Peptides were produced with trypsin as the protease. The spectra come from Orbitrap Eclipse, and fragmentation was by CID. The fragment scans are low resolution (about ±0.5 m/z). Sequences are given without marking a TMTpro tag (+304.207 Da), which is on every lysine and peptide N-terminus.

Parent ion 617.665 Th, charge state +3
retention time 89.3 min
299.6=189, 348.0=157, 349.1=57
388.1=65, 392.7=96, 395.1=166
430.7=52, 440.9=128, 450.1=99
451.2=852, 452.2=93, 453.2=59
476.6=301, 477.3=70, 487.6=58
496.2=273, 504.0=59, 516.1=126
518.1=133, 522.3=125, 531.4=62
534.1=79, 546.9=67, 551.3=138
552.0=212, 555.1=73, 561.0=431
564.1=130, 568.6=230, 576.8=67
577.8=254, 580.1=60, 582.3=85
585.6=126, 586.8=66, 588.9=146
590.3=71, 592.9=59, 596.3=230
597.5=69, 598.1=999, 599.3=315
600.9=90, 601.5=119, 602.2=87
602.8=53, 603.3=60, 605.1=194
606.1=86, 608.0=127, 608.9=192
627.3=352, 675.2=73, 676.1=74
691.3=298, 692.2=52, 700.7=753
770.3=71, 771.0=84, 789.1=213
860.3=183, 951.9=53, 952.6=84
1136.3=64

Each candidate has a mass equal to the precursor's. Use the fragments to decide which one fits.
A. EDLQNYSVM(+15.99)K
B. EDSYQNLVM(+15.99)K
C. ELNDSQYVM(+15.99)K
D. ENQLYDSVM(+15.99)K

Choice D (ENQLYDSVM(+15.99)K). The b and y ions that match come to 6 for A, 5 for B, 8 for C and 10 for D.

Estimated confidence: 0.99
Assigned peaks: [(299.6, "y2^2+"), (392.7, "y4^2+"), (450.1, "y5^2+"), (451.2, "y1"), (452.2, "y1 isotope"), (476.6, "b5^2+"), (534.1, "b6^2+"), (577.8, "b7^2+"), (598.1, "y2"), (599.3, "y2 isotope"), (627.3, "b8^2+"), (676.1, "b3"), (700.7, "b9^2+"), (789.1, "b4")]